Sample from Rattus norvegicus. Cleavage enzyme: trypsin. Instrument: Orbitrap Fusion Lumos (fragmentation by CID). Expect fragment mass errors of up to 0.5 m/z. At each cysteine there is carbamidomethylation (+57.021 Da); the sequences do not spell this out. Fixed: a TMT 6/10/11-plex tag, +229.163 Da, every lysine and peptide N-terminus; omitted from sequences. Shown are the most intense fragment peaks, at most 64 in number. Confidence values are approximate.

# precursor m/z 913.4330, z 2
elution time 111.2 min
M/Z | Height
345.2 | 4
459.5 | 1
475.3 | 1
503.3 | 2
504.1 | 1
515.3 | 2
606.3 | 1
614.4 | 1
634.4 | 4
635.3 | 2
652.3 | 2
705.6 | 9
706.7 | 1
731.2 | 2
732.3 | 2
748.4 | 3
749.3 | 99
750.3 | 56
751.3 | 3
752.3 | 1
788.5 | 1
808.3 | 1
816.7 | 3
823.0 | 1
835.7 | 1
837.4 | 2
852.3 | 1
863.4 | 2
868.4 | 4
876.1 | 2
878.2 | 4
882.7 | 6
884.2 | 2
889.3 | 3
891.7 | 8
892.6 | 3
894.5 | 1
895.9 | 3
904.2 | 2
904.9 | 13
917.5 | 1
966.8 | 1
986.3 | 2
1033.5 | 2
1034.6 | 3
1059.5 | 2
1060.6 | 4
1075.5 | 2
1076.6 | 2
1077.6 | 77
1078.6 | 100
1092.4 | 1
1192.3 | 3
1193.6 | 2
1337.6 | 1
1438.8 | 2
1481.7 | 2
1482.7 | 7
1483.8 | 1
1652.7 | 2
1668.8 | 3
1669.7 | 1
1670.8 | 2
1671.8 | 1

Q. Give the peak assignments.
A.
mz,ion
1077.6,y10
345.2,b1
634.4,b4
749.3,b5
1075.5,b9
1059.5,y10-H2O
1060.6,y10-NH3
731.2,b5-H2O
889.3,a7
750.3,b5 13C

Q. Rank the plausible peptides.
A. DGTMDPAGTCTTLTR, 99%

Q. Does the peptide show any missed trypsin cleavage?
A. Missed sites: 0.

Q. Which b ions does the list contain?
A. b1, b4, b5 and b9.

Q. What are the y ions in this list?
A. y10.

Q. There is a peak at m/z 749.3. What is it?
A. m/z: 749.3 | Ion: b5 | Description: the first 5 residues (DGTMD), charge 1+